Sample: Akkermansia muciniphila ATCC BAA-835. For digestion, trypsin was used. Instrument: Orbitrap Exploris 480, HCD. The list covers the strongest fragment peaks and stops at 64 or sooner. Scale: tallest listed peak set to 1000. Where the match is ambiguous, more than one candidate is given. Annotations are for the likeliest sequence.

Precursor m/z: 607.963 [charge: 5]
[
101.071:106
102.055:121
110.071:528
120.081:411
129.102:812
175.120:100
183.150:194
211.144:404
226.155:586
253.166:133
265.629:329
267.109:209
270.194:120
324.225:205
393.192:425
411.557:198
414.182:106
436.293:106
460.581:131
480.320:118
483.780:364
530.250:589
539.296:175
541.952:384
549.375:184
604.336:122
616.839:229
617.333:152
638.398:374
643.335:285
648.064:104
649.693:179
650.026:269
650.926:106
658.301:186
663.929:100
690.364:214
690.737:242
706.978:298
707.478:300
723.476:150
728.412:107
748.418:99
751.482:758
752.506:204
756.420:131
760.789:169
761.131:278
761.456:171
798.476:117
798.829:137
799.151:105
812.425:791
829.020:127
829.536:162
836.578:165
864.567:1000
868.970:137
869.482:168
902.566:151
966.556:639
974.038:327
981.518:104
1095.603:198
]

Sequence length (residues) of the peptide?
26 residues in total.

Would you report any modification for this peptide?
No reportable modification.

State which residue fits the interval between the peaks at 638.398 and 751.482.
Between the peaks lies a gap of 113.084, matching leucine or isoleucine (L/I), for which the residue mass is 113.084.

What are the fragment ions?
175.120  y1
393.192  y3
530.250  y4
265.629  y4^2+
643.335  y5
756.420  y6
966.556  y8
483.780  y8^2+
1095.603  y9
616.839  y10^2+
411.557  y10^3+
690.364  y11^2+
460.581  y11^3+
812.425  y13^2+
541.952  y13^3+
868.970  y14^2+
974.038  y16^2+
649.693  y16^3+
270.194  b2
638.398  b6
751.482  b7
864.567  b8
706.978  b13^2+
902.566  b16^2+
760.789  b20^3+
539.296  y9-H2O^2+
253.166  b2-NH3
183.150  internal-PL-CO
211.144  internal-PL
226.155  internal-PK
267.109  internal-HE
324.225  internal-ILP
436.293  internal-LPKP
549.375  internal-PKPLI
658.301  internal-PFFHE
102.055  E immonium
110.071  H immonium
120.081  F immonium
650.026  y16^3+ 13C
707.478  b13^2+ 13C

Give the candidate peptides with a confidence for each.
LRPLTGILPKPLIPFFHEPLILHSMR, confident

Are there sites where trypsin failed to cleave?
No.

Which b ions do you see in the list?
b2, b6, b7, b8, b13, b16 and b20.